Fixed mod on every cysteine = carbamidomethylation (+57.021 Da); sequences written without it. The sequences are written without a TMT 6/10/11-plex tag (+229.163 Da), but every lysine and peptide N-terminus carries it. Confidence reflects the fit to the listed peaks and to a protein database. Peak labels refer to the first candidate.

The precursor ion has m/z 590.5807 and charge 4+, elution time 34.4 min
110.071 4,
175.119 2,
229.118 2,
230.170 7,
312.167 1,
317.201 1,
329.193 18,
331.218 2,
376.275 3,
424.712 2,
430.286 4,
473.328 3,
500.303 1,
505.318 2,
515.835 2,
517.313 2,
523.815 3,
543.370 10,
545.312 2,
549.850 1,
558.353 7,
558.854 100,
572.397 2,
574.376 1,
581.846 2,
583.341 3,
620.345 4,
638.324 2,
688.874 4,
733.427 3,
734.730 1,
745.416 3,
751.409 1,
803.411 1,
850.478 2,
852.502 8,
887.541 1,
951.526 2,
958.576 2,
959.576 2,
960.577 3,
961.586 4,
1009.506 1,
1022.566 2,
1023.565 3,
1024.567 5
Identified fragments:
* 376.275 = y1 +K
* 505.318 = y2 +E
* 620.345 = y3 +D
* 733.427 = y4 +L
* 500.303 = b3 +AAQ
* 803.411 = b6 +TSD
* 688.874 = b9++ +SEK
* 745.416 = b10++ +I
* 583.341 = b4-H2O
* 110.071 = immonium H
* 230.170 = tag ion
Sequences that fit:
- AAQTSDSEKIHLDEK	90%
Formula: C93[13C]12H174N23[15N]3O34
Precursor mass error: -2.6 ppm
Backbone bonds with an ion: 8 of 14
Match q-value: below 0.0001
Protein: Transaldolase (Taldo1, Q93092)
Observed mass: 2358.294 Da
Probably mixed in: TVLPPDGPR/2 at m/z 590.85, with y1 175.119, y3 329.193, b2 430.286, b3 543.370, y6 638.324, y7 751.409, y8 850.478, b6 852.502

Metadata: Species: Mus musculus. Experimental condition: strain: C57BL/6N; sex: male and female mixed in TMT set. enzyme=trypsin. Which instrument and fragmentation? Orbitrap Exploris 240 and HCD.